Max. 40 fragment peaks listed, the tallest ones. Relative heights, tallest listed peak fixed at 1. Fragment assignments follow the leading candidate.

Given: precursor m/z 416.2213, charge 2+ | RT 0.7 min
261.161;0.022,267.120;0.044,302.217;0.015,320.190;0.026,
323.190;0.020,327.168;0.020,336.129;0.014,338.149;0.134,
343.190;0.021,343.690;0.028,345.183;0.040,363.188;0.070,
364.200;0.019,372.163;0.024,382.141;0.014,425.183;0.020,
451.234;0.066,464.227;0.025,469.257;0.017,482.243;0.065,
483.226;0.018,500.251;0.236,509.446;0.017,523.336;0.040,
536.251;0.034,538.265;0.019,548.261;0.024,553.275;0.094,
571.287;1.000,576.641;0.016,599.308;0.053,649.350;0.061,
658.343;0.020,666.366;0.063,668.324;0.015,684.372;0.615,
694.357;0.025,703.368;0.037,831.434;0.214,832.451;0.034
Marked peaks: y3 363.188, y4 500.251, y5 571.287, y6 684.372, b2 261.161, b4 469.257, y3-H2O 345.183, y4-H2O 482.243, y4-NH3 483.226, y5-H2O 553.275, y6-H2O 666.366, internal-AHE 338.149, internal-AHES 425.183, internal-LAHE 451.234
Leading candidate: FLAHESK, 99%
Formula: C38H58N10O11 | Error: -0.7 ppm | Share of listed intensity explained: 74% | Bonds covered: 4 of 6 | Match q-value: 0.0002 | Protein match: Temptin (AM587_10005730, W2P0R5) | Position in protein: 20-26 | Species: Phytophthora nicotianae | Neutral mass: 830.428 Da

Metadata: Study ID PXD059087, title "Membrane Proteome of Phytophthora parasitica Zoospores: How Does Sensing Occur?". Organism(s): Phytophthora nicotianae. The sample: material: zoospore flagella membrane fraction; time: zoospore stage; medium: V8 liquid medium, then 2% water agar for 7 days, zoospores released in water; extract: membrane-enriched (Mem-PER), SDS-PAGE gel band in-gel tryptic digest. Protease for the digest: trypsin. Note that the instrument was timsTOF Pro.